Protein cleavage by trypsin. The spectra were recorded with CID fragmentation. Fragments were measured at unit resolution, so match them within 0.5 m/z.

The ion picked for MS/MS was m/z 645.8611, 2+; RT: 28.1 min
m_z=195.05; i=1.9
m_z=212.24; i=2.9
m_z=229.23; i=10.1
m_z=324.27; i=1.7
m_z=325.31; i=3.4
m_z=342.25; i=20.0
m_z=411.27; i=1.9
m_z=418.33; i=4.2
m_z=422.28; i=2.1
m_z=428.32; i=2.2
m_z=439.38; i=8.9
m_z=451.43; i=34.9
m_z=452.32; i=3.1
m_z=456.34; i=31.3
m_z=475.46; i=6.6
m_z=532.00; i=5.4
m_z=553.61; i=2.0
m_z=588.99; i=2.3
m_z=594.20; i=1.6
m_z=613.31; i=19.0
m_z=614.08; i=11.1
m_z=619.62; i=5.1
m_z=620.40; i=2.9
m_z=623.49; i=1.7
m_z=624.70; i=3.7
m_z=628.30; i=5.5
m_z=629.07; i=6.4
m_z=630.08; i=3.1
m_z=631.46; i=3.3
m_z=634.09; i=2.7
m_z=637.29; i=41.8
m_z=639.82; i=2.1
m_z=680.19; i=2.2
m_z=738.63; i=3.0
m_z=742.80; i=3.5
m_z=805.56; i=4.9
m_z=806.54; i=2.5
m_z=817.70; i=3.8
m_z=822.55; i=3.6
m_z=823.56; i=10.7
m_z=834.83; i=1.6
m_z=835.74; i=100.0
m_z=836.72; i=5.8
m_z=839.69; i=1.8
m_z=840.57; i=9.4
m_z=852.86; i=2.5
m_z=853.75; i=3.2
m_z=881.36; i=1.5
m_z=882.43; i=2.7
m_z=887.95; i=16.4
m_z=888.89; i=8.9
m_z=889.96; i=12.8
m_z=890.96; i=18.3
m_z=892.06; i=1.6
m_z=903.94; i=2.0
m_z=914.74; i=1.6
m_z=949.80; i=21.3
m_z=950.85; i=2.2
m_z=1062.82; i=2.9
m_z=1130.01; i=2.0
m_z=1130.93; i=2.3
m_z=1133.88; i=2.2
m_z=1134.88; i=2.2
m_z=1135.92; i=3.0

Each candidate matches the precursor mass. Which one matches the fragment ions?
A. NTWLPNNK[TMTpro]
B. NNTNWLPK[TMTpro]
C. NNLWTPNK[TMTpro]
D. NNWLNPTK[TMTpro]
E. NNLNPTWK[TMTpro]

Selected: E, NNLNPTWK[TMTpro].

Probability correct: 99%
Fragment ions: 835.74 y(4), 637.29 parent-18^2, 451.43 y(1), 456.34 b(4), 949.80 y(5), 342.25 b(3), 823.56 b(7)-17, 229.23 b(2), 840.57 b(7), 439.38 b(4)-17, 475.46 y(5)^2, 836.72 y(4) isotope, 532.00 y(6)^2, 619.62 y(2)-18, 418.33 y(4)^2, 817.70 y(4)-18, 822.55 b(7)-18, 325.31 b(3)-17, 452.32 y(1) isotope, 738.63 y(3), 1062.82 y(6), 212.24 b(2)-17, 588.99 y(7)^2, 950.85 y(5) isotope, 428.32 a(4), 324.27 b(3)-18